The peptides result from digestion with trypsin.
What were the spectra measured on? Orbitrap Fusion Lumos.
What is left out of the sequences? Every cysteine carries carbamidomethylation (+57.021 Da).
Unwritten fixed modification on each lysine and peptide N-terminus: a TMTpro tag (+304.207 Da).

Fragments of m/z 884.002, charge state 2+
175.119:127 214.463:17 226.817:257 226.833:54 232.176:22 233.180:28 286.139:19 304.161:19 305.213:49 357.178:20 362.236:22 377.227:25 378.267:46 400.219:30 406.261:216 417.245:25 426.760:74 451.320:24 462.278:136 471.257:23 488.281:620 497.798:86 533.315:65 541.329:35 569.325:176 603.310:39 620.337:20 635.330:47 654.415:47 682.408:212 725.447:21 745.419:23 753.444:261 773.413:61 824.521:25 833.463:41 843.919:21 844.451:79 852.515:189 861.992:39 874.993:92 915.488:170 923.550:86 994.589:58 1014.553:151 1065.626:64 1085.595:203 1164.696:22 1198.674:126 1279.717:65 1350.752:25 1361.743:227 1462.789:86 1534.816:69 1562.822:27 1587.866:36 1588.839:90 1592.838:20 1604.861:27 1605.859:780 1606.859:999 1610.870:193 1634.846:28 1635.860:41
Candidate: TYLAVAAAVDALER
Certainty: 0.99
Modified residues: only the fixed ones
Molecular formula: C73[13C]7H132N18[15N]2O24
Monoisotopic mass: 1765.9899 Da
Bond coverage: 13 of 13
Order not shown by the fragments: none
Fragment ions:
175.119 127 y1
214.463 17 ?
226.817 257 ?
226.833 54 ?
232.176 22 ?
233.180 28 ?
286.139 19 internal-AVD
304.161 19 y2
305.213 49 tag ion
357.178 20 internal-AAVD
362.236 22 ?
377.227 25 ?
378.267 46 a1
400.219 30 y3-NH3
406.261 216 b1
417.245 25 y3
426.760 74 ?
451.320 24 ?
462.278 136 ?
471.257 23 y4-NH3
488.281 620 y4
497.798 86 ?
533.315 65 ?
541.329 35 a2
569.325 176 b2
603.310 39 y5
620.337 20 ?
635.330 47 ?
654.415 47 a3
682.408 212 b3
725.447 21 a4
745.419 23 ?
753.444 261 b4
773.413 61 y7
824.521 25 a5
833.463 41 ?
843.919 21 ?
844.451 79 y8
852.515 189 b5
861.992 39 ?
874.993 92 precursor-H2O²⁺
915.488 170 y9
923.550 86 b6
994.589 58 b7
1014.553 151 y10
1065.626 64 b8
1085.595 203 y11
1164.696 22 b9
1198.674 126 y12
1279.717 65 b10
1350.752 25 b11
1361.743 227 y13
1462.789 86 ?
1534.816 69 ?
1562.822 27 ?
1587.866 36 ?
1588.839 90 ?
1592.838 20 ?
1604.861 27 ?
1605.859 780 ?
1606.859 999 ?
1610.870 193 ?
1634.846 28 ?
1635.860 41 ?